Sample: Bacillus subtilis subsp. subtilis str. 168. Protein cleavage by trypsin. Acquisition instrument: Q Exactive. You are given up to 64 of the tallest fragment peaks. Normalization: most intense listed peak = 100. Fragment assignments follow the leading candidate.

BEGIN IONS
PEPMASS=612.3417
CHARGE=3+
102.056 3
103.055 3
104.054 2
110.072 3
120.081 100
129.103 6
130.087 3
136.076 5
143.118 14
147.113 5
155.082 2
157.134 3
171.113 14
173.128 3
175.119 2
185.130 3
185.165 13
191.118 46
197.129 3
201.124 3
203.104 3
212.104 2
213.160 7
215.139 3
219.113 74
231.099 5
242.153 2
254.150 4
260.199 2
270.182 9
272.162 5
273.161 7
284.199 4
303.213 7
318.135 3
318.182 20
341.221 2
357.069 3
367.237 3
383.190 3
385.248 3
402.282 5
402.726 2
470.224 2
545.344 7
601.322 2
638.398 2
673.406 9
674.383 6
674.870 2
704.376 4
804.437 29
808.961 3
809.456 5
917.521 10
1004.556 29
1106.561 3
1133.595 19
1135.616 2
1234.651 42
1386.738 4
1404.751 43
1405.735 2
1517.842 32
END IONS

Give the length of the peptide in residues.
Residue count: 16.

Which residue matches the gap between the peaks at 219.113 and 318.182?
Gap: 99.069 | Match: valine (V) | Residue mass: 99.068

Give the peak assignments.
{"imm. E": 102.06, "imm. M": 104.05, "imm. F": 120.08, "y_1-H2O": 129.10, "y_1-NH3": 130.09, "int. AV-CO": 143.12, "y_1": 147.11, "int. AV": 171.11, "int. SL-CO": 173.13, "int. VL-CO": 185.17, "a_2": 191.12, "int. LT-H2O": 197.13, "int. SL": 201.12, "int. TE-CO": 203.10, "int. VL": 213.16, "int. LT": 215.14, "b_2": 219.11, "int. TE": 231.10, "int. GLT-H2O": 254.15, "int. VLG": 270.18, "int. GLT": 272.16, "int. AVL": 284.20, "y_2": 303.21, "b_3": 318.18, "int. AVLG": 341.22, "y_3-NH3": 385.25, "y_3": 402.28, "y_6^2": 402.73, "y_4": 545.34, "y_5": 673.41, "y_6": 804.44, "y_14^2": 808.96, "y_14^2 isotope": 809.46, "y_7": 917.52, "y_8": 1004.56, "y_9": 1133.60, "y_10": 1234.65, "y_12-H2O": 1386.74, "y_12": 1404.75, "y_13": 1517.84}

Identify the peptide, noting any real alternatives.
FAVLGLTESLMQE(+14.02)VRK
Confidence: high

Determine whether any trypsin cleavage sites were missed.
Missed after R15; count 1.

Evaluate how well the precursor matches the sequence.
m/z calculated: 612.3414. Resulting error: +0.6 ppm.